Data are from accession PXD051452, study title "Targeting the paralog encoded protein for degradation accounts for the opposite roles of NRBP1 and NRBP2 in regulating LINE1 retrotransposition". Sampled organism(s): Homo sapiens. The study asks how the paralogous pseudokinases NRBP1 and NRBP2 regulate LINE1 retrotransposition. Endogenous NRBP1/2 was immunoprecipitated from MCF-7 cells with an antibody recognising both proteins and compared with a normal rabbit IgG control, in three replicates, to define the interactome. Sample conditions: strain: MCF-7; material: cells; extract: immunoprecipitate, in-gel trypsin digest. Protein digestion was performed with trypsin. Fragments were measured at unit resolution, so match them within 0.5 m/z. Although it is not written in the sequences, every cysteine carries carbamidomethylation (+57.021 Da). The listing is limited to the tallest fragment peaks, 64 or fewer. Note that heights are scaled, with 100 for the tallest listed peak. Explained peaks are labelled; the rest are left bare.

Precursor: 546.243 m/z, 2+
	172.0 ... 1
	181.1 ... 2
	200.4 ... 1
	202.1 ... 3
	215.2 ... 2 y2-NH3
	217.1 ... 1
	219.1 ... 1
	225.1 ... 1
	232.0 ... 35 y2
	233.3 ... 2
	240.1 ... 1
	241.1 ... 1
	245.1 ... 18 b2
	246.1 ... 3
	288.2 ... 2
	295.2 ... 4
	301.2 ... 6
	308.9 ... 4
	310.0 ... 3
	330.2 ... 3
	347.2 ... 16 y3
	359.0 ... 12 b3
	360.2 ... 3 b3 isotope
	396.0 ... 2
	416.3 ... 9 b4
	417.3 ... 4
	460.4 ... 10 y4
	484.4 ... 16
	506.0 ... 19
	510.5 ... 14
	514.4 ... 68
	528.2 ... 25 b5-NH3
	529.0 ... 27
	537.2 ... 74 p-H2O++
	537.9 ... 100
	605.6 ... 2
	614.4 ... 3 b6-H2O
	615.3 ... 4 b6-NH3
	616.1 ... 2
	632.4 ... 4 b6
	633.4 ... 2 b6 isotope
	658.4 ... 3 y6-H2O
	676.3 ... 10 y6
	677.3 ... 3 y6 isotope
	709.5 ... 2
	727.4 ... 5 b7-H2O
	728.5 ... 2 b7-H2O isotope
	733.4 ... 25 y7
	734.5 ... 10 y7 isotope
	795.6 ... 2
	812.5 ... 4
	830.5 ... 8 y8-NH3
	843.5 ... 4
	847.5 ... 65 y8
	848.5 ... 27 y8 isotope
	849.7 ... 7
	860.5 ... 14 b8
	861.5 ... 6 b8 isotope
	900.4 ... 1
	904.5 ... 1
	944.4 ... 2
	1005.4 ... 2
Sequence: [+26.0157]-AM[+15.9949]NGESLDGR
Assignment confidence: very likely
Close rivals: -
Calculated mass: 1090.4713 Da | Share of listed intensity explained: 55% | Bonds covered: 6 of 9 | Source protein: RNA-binding protein 3 (RBM3, P98179) | Protein positions: 66-75 | Protein's organism: Homo sapiens | Measured neutral mass: 1090.471 Da | Order not shown by the fragments: A1-M2, E5-S6, G9-R10